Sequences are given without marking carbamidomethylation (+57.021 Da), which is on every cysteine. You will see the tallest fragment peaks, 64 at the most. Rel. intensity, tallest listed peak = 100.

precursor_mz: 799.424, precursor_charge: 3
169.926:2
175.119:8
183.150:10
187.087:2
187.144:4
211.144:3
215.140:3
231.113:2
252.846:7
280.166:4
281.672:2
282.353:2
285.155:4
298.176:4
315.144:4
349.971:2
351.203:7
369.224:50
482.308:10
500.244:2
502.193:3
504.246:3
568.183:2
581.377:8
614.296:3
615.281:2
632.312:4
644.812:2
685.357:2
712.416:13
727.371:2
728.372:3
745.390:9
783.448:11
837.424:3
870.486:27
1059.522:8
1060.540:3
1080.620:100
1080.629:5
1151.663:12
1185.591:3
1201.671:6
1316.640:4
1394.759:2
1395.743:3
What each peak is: [(175.12, "y1+"), (369.22, "y3+"), (482.31, "y4+"), (581.38, "y5+"), (712.42, "y6+"), (783.45, "y7+"), (870.49, "y8+"), (1080.62, "y10+"), (1151.66, "y11+"), (1394.76, "y13+"), (745.39, "b7+"), (1059.52, "b10+"), (1316.64, "b12+"), (502.19, "b5-NH3+"), (614.30, "b6-H2O+"), (615.28, "b6-NH3+"), (727.37, "b7-H2O+"), (183.15, "PI-CO internal"), (211.14, "PI internal"), (280.17, "PIS-H2O internal"), (298.18, "PIS internal"), (315.14, "WAG internal")]
Candidates:
1. QFDAGILWAGWAPISAMVIPPR, very strong, 99%
PTMs: none; Chemical formula: C114H170N28O27S; Explained intensity: 80%; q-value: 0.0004; From protein: DOMON domain-containing protein (NEMVEDRAFT_v1g93717, A7RU62); Residues: 311-332; Order not fixed by the main ion series: Q1-L7, W8-A9, P13-I14

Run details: The material is from Nematostella vectensis. Protein digestion was performed with trypsin. The mass spectrometer was Q Exactive. Fragment m/z values are singly charged equivalents where a charge could be assigned, and as recorded otherwise.